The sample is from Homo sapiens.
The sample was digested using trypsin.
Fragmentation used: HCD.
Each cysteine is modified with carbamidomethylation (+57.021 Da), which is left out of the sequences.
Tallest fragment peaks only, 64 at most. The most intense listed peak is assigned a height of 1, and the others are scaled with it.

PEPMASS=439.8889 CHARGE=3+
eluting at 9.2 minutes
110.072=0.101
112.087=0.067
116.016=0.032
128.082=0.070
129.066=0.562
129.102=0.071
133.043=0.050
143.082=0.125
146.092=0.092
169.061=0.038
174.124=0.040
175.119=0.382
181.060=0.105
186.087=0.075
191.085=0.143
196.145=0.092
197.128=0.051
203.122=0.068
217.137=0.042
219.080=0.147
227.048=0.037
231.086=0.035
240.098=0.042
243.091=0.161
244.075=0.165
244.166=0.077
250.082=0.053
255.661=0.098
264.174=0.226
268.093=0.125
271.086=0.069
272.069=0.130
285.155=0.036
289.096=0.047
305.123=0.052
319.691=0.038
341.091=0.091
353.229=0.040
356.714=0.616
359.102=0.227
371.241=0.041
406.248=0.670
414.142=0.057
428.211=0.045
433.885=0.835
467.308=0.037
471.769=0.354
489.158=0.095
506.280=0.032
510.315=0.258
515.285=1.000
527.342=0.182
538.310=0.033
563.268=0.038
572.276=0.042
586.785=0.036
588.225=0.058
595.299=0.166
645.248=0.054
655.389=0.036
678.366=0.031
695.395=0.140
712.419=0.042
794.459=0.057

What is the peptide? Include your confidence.
* QCSMVGQPVRR (prob. 0.99)

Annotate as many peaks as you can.
R-NH3 immonium 112.087; C(cam) immonium 133.043; y1 175.119; int. GQ 186.087; int. SM-CO 191.085; int. PV 197.128; int. SM 219.080; y4-NH3^2 255.661; y4^2 264.174; b2-H2O 271.086; b2-NH3 272.069; int. VGQ 285.155; b2 289.096; y5-NH3^2 319.691; int. PVR 353.229; y6^2 356.714; b3-NH3 359.102; y7^2 406.248; parent-H2O^3 433.885; y8^2 471.769; b4-H2O 489.158; y9-H2O^2 506.280; y4-NH3 510.315; y9^2 515.285; y4 527.342; b10-H2O^2 563.268; b10^2 572.276; y10-NH3^2 586.785; b5-H2O 588.225; y10^2 595.299; b6-H2O 645.248; y6-NH3 695.395; y6 712.419; y7-NH3 794.459

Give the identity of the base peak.
Peak m/z 515.285 -> y9^2: the last 9 residues (SMVGQPVRR), charge 2+.

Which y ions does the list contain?
y1, y4, y6, y7, y8, y9 and y10.

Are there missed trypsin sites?
1 in total, after R10.

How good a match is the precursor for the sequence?
Using the theoretical m/z of 439.8887, one obtains an error of +0.5 ppm.